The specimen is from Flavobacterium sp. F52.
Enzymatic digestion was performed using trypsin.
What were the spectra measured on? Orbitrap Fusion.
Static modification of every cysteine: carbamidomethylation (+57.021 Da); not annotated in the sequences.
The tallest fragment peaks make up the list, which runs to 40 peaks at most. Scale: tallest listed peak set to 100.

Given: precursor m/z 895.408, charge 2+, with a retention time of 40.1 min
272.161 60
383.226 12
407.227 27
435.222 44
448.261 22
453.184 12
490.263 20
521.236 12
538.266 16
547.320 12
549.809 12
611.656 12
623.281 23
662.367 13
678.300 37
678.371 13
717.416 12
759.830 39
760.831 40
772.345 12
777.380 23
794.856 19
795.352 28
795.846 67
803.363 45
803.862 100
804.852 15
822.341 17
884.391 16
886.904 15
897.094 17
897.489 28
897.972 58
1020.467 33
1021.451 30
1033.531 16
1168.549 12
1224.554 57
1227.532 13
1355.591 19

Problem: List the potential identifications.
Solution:
* SLAYMGFNEDDVMIGK (confidence 0.99)

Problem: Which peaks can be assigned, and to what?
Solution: 272.161 b3 | 407.227 a4 | 435.222 b4 | 448.261 y4 | 547.320 y5 | 623.281 b6 | 678.300 y12(2+) | 759.830 y13(2+) | 777.380 y7 | 795.352 y14(2+) | 884.391 b8 | 886.904 precursor-17(2+) | 1020.467 y9 | 1224.554 y11 | 1355.591 y12

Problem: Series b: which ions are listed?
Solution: b3, b4, b6 and b8.

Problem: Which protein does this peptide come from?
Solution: 3-isopropylmalate dehydratase large subunit (leuC, A0AAC9CYC9, Flavobacterium anhuiense), residues 320 to 335.

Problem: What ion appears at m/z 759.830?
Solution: You are looking at y13(2+) at m/z 759.830, which corresponds to the last 13 residues (YMGFNEDDVMIGK), charge 2+.